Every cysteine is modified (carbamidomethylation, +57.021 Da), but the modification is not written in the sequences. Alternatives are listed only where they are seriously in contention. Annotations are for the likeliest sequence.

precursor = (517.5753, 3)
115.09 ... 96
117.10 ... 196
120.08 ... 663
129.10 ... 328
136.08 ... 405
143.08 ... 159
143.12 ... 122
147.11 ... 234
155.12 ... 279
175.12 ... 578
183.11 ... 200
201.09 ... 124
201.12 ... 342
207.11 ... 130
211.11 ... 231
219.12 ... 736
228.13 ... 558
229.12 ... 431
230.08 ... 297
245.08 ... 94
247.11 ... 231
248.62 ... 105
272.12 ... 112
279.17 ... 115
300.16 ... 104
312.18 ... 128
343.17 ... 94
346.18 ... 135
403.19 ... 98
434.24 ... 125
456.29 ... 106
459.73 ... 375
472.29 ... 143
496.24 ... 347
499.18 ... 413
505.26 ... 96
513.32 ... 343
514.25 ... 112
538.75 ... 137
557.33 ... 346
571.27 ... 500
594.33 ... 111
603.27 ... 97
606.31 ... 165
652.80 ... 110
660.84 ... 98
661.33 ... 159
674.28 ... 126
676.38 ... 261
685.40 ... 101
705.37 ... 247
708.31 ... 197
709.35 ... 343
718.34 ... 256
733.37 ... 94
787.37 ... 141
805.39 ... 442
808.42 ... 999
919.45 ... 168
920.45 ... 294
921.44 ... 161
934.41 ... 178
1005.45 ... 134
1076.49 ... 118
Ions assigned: {"175.12": "y1", "312.18": "y2", "514.25": "y3", "571.27": "y4", "718.34": "y5", "403.19": "y6++", "934.41": "y7", "1005.45": "y8", "1076.49": "y9", "538.75": "y9++", "603.27": "y10++", "652.80": "y11++", "247.11": "b2", "346.18": "b3", "496.24": "y3-H2O", "787.37": "y6-H2O", "183.11": "b2-CH4SO", "219.12": "a2", "272.12": "internal EAA", "300.16": "internal VEA", "120.08": "Imm-F"}
Shortlist:
#1 M[+15.9949]VVEAAESFGW[+15.9949]HR: 90%
Modifications: oxidation on M1 and oxidation on W11; Precursor mass error: +3.7 ppm; Share of listed intensity explained: 33%; Bonds covered: 11 of 12; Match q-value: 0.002; Neutral mass: 1549.704 Da

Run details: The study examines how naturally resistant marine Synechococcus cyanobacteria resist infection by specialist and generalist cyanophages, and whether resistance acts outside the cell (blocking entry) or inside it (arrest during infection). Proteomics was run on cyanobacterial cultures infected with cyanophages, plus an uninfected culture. The sample: organism: Synechococcus; treatment: cyanophage infection. Peptides were produced with trypsin as the protease. MS2 spectra: HCD, acquired on Q Exactive.